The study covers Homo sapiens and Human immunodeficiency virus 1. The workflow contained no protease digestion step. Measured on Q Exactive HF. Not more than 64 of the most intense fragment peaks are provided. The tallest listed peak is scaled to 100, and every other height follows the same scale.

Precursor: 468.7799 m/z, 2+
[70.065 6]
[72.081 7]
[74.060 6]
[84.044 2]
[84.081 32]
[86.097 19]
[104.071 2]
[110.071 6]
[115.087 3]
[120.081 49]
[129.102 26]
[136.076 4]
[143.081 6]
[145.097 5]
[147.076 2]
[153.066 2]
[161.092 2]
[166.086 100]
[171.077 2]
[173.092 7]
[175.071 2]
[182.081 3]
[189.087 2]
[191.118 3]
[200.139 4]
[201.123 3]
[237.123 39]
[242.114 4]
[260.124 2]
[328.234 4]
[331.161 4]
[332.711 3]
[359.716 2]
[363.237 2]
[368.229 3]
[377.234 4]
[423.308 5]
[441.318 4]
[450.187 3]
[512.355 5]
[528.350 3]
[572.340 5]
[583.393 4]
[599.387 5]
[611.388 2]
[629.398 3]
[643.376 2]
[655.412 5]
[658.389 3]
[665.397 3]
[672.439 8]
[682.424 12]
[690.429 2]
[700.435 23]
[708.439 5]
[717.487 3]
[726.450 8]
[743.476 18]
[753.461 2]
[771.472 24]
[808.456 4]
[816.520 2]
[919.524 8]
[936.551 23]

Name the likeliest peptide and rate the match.
KAKISTAAF, probability 0.99

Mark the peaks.
166.086 = y1, 120.081 = imm(F), 237.123 = y2, 84.081 = imm(K-NH3), 771.472 = b8, 700.435 = b7, 936.551 = precursor, 86.097 = imm(L/I), 743.476 = a8, 682.424 = b7-H2O, 672.439 = a7, 173.092 = int(TA), 74.060 = imm(T), 143.081 = int(AA), 423.308 = b4-H2O, 145.097 = int(TA-CO), 808.456 = y8, 200.139 = b2, 331.161 = int(STAA), 441.318 = b4, 242.114 = int(STA-H2O), 328.234 = b3, 377.234 = b8-H2O++, 115.087 = int(AA-CO), 629.398 = b6, 528.350 = b5, 201.123 = int(IS), 189.087 = int(ST), 171.077 = int(ST-H2O), 260.124 = int(STA), 753.461 = b8-H2O, 161.092 = int(ST-CO), 611.388 = b6-H2O

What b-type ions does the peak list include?
b2, b3, b4, b5, b6, b7 and b8.

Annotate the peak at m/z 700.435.
m/z 700.435 is due to b7, that is, the first 7 residues (KAKISTA), charge 1+.

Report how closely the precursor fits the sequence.
Theoretical m/z = 468.7793, thus error = +1.3 ppm.

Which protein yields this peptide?
Protein zyg-11 homolog A (ZYG11A, Q6WRX3, Homo sapiens), residues 110 to 118.